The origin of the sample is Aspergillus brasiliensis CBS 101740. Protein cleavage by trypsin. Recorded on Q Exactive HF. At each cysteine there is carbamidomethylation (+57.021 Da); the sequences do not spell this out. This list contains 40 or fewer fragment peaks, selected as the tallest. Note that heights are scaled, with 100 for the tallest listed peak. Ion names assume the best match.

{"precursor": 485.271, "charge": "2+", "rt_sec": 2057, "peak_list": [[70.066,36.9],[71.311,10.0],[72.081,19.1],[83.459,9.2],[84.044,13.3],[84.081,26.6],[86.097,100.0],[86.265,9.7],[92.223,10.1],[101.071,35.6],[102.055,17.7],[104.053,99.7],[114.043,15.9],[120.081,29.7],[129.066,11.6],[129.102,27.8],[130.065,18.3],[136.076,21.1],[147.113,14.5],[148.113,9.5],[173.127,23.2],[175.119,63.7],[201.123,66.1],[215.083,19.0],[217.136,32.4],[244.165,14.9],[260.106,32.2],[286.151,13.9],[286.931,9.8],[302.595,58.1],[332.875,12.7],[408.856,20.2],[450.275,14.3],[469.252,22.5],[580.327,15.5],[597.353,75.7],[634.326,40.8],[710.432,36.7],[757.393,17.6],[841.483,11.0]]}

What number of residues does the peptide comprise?
It contains 8 residues.

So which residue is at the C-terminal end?
K (lysine).

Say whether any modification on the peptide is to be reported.
None to report.

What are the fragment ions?
m/z 147.113: y1 +K
m/z 450.275: y3 +FR
m/z 597.353: y4 +F
m/z 710.432: y5 +I
m/z 841.483: y6 +M
m/z 129.066: b2 +GA
m/z 260.106: b3 +M
m/z 129.102: y1-H2O
m/z 580.327: y4-NH3
m/z 101.071: a2
m/z 84.081: imm(K-NH3)
m/z 86.097: imm(L/I)
m/z 104.053: imm(M)
m/z 120.081: imm(F)

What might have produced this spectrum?
GAMIFFRK
Estimated probability: 0.99
Other candidates: n/a

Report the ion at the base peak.
m/z 86.097 is labelled imm(L/I), which refers to the immonium ion of leucine or isoleucine.

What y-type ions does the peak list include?
y1, y3, y4, y5 and y6.

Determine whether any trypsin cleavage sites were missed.
1: after R7.

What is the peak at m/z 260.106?
What appears at m/z 260.106 is b3, namely the first 3 residues (GAM), charge 1+.